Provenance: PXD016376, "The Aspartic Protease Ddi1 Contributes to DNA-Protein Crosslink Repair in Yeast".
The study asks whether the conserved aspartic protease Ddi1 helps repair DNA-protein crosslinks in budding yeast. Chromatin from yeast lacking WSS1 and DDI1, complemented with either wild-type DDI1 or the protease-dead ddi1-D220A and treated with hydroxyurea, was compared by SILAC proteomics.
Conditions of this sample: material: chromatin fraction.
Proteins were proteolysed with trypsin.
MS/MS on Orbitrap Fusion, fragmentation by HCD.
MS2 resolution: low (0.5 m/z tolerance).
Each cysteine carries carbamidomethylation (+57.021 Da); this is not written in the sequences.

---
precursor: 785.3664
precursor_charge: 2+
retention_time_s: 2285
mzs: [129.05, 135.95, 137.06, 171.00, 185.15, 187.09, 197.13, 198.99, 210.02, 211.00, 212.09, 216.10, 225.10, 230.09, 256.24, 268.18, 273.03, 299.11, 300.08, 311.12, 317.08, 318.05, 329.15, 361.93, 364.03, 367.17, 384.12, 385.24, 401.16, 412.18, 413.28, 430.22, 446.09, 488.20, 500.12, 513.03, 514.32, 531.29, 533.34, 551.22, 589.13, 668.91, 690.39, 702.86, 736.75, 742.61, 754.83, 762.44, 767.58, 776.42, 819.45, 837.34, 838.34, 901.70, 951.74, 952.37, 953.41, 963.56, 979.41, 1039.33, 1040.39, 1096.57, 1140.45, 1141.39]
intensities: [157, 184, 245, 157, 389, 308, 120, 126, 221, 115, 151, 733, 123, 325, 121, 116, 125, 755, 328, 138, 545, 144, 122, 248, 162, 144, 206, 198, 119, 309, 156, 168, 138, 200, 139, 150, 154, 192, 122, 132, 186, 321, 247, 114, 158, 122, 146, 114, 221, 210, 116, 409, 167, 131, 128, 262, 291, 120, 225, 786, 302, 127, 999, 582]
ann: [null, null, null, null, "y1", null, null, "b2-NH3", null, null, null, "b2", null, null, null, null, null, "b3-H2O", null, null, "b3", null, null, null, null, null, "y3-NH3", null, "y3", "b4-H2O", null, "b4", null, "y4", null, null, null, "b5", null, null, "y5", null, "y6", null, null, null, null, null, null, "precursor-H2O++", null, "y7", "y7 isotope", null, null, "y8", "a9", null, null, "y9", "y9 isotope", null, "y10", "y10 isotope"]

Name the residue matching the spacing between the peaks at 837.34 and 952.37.
gap=115.03; residue=aspartate (D); residue mass=115.03

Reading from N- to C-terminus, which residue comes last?
Arginine, R.

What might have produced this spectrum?
#1 TNTITSDFTTSTDR[+10.0083], probability 99%

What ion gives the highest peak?
m/z: 1140.45 | Ion: y10 | Description: the last 10 residues (TSDFTTSTDR), charge 1+

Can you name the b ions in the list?
b2, b3, b4 and b5.

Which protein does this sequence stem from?
Pheromone alpha factor receptor (STE2, D6VTK4), residues 305 to 318.